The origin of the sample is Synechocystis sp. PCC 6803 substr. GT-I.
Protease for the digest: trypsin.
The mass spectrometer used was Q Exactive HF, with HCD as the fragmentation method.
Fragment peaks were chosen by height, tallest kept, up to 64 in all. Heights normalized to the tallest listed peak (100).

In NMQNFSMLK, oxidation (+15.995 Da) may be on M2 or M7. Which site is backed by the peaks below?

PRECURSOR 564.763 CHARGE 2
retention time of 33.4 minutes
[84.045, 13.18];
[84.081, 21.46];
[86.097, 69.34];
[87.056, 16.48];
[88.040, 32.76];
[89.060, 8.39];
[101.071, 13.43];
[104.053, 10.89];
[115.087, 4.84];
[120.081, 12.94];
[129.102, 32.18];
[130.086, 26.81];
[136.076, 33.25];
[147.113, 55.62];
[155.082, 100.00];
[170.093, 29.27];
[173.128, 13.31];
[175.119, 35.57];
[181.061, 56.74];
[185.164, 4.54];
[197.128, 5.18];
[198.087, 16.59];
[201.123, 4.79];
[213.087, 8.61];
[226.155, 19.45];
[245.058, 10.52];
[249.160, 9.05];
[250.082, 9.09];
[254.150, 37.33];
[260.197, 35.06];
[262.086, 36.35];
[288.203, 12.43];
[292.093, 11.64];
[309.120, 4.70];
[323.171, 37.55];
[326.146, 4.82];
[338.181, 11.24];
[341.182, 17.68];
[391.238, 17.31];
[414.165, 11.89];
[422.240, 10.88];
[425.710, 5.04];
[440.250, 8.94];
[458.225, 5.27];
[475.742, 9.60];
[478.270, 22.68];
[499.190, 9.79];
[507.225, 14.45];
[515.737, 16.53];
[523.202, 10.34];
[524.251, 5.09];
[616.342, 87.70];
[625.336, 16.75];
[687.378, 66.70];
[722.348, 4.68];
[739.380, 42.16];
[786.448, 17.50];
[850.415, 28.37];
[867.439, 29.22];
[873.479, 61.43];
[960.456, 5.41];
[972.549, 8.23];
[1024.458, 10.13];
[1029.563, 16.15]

The assignment to M2 agrees with b2 at 262.086, y6 at 739.380 and y7 at 867.439, while the assignment to M7 does not. So it is M2: NM[+15.9949]QNFSMLK.

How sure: confident
Peak labels:
imm(Q-NH3): 84.045
imm(K-NH3): 84.081
imm(L/I): 86.097
a1: 87.056
imm(Q): 101.071
imm(M): 104.053
imm(F): 120.081
y1-H2O: 129.102
y1-NH3: 130.086
y1: 147.113
b2-CH4SO: 198.087
b2-NH3: 245.058
y2: 260.197
b2: 262.086
b3-CH4SO: 326.146
y3: 391.238
y7-NH3++: 425.710
y4: 478.270
y5: 625.336
y6-NH3: 722.348
y6: 739.380
y7-NH3: 850.415
y7: 867.439